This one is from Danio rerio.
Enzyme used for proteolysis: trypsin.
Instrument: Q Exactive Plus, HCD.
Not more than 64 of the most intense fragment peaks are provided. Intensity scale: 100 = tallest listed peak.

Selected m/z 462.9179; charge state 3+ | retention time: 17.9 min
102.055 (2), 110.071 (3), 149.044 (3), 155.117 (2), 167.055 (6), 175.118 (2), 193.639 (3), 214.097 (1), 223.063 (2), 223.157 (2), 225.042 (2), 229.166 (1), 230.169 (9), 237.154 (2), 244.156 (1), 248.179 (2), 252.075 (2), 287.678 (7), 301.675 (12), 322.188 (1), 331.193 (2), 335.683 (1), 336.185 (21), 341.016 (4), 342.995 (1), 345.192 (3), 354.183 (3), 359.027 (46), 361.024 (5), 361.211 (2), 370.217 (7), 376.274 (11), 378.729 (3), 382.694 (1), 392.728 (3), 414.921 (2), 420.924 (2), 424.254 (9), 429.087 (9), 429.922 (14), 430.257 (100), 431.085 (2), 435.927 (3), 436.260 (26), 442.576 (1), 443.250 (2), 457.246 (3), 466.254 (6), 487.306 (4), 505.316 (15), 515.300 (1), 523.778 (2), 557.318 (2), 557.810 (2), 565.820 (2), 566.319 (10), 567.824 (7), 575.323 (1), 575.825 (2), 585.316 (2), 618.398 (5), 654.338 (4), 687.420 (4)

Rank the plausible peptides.
[+229.1629]-RSES[+79.9663]IEK[+229.1629] - 99%

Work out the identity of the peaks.
* 376.274 = y1
* 505.316 = y2
* 618.398 = y3
* 193.639 = b1++
* 237.154 = b2++
* 301.675 = b3++
* 487.306 = y2-H2O
* 244.156 = y2-H2O++
* 687.420 = y4-H3PO4
* 585.316 = b3-NH3
* 336.185 = b4-H3PO4++
* 392.728 = b5-H3PO4++
* 430.257 = precursor-H3PO4+++
* 102.055 = imm(E)
* 230.169 = cleaved tag

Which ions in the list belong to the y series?
y1, y2 and y3.

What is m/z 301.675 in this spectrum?
The ion at m/z 301.675 is b3++, corresponding to the first 3 residues (RSE), charge 2+.

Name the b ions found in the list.
b1, b2 and b3.

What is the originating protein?
Drebrin-like protein A isoform X1 (si:dkey-40c11.2, F1QWF1), residues 268 to 274.